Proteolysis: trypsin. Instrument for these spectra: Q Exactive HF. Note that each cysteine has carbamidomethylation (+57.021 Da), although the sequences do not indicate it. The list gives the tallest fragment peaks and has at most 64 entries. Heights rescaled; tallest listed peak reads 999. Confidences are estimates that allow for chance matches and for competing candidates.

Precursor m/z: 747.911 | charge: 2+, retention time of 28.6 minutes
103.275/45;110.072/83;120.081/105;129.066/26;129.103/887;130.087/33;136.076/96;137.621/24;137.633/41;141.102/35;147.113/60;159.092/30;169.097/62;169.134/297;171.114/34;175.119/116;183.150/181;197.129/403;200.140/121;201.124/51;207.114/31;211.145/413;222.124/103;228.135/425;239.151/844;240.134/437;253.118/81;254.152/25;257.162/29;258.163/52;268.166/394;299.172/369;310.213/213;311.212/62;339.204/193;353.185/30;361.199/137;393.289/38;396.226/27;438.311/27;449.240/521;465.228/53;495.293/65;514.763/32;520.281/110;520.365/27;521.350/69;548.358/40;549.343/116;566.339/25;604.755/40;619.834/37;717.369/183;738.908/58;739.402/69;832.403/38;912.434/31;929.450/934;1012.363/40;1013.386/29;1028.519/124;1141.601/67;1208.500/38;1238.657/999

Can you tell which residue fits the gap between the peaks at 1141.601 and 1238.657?
Difference 97.056, in line with proline (P) (residue mass 97.053).

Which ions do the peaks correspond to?
y1 = 175.119, y2 = 361.199, y5 = 717.369, y6 = 832.403, y7 = 929.450, y7++ = 465.228, y8 = 1028.519, y8++ = 514.763, y9 = 1141.601, y10 = 1238.657, y10++ = 619.834, b2 = 257.162, b2-H2O = 239.151, b2-NH3 = 240.134, b5-H2O = 548.358, b5-NH3 = 549.343, precursor-H2O++ = 738.908, precursor-NH3++ = 739.402, int. VP-CO = 169.134, int. PL-CO = 183.150, int. VP = 197.129, int. QV-CO = 200.140, int. PL = 211.145, int. QV = 228.135, int. PLV = 310.213, int. KPLV = 438.311, imm(W) = 159.092

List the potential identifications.
  QKPLVPDQVEWR, probability 0.99

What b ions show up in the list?
b2.

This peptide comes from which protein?
Vitellogenin A (VgA, A0A1L5LBJ0, Locusta migratoria), residues 1285 to 1296.

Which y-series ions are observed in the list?
y1, y2, y5, y6, y7, y8, y9 and y10.